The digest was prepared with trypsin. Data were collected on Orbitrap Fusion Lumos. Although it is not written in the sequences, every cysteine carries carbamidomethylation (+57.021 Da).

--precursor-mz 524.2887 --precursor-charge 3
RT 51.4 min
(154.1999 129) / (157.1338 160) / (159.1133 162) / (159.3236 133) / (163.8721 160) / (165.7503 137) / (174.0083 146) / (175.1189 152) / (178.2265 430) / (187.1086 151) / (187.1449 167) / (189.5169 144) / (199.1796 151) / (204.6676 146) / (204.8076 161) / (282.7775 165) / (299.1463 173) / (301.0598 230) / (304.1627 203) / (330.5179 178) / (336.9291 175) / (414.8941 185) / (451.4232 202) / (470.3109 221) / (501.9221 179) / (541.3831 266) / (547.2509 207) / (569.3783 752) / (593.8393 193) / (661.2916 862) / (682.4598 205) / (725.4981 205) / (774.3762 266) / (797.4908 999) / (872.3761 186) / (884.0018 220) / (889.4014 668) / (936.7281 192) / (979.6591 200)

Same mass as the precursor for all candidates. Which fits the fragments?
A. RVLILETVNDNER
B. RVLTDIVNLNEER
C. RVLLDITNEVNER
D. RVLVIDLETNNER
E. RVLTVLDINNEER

E, namely RVLTVLDINNEER. b and y ions matched: 2 for A, 6 for B, 2 for C, 2 for D and 10 for E.

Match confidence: very strong
Marked peaks:
b(7): 797.49
y(5): 661.29
b(5): 569.38
y(7): 889.40
y(6): 774.38
a(5): 541.38
b(4): 470.31
y(4): 547.25
b(6): 682.46
y(2): 304.16
y(7)-NH3: 872.38
y(1): 175.12